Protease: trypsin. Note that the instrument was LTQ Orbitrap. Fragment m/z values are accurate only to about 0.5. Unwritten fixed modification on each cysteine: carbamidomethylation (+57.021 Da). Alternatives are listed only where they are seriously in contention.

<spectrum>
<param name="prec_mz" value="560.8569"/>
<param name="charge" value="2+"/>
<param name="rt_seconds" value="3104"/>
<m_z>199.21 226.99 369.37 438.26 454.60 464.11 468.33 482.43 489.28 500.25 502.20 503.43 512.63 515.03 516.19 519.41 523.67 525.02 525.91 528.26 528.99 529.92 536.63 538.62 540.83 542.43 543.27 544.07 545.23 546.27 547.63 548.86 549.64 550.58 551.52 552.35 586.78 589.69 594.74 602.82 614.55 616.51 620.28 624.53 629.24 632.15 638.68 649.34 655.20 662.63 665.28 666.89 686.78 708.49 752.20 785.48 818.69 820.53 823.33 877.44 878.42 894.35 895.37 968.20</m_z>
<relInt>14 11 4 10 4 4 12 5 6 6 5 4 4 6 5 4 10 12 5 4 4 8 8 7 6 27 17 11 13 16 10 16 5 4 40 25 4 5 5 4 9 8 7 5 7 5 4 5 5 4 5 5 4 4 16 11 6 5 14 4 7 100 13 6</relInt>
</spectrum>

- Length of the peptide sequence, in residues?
  The peptide has 11 residues.

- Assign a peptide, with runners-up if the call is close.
  IIAANSITLAK[Label:13C(6)]
Confidence in the match: confident

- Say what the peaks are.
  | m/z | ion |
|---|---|
| 199.21 | a2 |
| 226.99 | b2 |
| 438.26 | y4 |
| 620.28 | y6-H2O |
| 665.28 | b7-H2O |
| 752.20 | y7 |
| 823.33 | y8 |
| 877.44 | y9-NH3 |
| 894.35 | y9 |
| 895.37 | y9 isotope |

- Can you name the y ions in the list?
  y4, y7, y8 and y9.

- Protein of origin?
  Inositol monophosphatase 1 (Impa1, O55023), residues 250 to 260.